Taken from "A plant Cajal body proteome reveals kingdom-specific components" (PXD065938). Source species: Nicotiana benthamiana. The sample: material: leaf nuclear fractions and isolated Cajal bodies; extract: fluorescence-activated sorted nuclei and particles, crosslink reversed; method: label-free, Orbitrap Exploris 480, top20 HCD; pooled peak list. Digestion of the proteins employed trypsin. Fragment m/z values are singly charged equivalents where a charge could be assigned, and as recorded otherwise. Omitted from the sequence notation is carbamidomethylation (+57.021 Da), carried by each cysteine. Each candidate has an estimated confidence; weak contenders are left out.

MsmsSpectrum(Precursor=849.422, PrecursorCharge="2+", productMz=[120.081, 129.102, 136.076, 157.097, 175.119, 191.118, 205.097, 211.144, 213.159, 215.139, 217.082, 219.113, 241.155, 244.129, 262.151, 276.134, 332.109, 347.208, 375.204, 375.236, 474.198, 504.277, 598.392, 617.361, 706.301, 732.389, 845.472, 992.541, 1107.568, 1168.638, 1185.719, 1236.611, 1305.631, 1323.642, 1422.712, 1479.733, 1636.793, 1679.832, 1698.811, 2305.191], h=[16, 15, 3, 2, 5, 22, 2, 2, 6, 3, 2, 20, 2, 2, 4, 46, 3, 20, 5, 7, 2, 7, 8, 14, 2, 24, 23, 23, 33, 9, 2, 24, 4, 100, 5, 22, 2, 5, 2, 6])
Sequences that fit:
- AFGVSEDFIDLELSR | 99%
PTMs: none
Monoisotopic mass: 1696.8308 Da
Share of listed intensity explained: 90%
Backbone bonds with an ion: 13 of 14
Labelled peaks: imm. F at 120.081; int(GV-CO) at 129.102; int(GV) at 157.097; y1 at 175.119; a2 at 191.118; int(FG) at 205.097; int(SE) at 217.082; b2 at 219.113; int(GVS) at 244.129; y2 at 262.151; b3 at 276.134; int(SED) at 332.109; a4 at 347.208; b4 at 375.204; y3 at 375.236; y4 at 504.277; y5 at 617.361; b7 at 706.301; y6 at 732.389; y7 at 845.472; y8 at 992.541; y9 at 1107.568; y10 at 1236.611; y11-H2O at 1305.631; y11 at 1323.642; y12 at 1422.712; y13 at 1479.733